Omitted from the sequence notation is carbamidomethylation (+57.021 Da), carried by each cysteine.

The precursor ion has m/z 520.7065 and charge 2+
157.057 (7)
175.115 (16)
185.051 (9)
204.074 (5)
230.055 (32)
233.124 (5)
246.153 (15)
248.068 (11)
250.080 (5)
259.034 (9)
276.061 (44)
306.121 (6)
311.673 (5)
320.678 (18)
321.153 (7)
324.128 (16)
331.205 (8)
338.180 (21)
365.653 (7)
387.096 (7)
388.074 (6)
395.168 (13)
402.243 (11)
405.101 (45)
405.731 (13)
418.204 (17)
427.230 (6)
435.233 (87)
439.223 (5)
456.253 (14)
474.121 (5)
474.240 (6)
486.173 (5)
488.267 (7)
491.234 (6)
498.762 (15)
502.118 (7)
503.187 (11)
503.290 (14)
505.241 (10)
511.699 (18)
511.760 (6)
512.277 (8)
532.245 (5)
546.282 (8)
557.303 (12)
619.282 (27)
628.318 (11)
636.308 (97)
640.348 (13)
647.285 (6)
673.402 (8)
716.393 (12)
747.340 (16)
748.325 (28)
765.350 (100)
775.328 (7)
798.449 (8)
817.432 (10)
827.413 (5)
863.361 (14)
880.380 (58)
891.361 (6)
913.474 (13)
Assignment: CDENSPYR (confident)
Elemental formula: C41H61N13O17S
Calculated mass: 1039.4029 Da
Precursor error: -4.3 ppm
Backbone bonds with an ion: 6 of 7
Order taken from the database: N4-S5
Ions assigned:
175.12 → y1
248.07 → a2
276.06 → b2
321.15 → y2-NH3
338.18 → y2
387.10 → b3-H2O
405.10 → b3
418.20 → y3-NH3
435.23 → y3
502.12 → b4-NH3
505.24 → y4-NH3
511.70 → p-H2O^2
619.28 → y5-NH3
636.31 → y5
747.34 → y6-H2O
748.33 → y6-NH3
765.35 → y6
863.36 → y7-NH3
880.38 → y7

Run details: The sample was digested using trypsin. Spectrometer: impact II.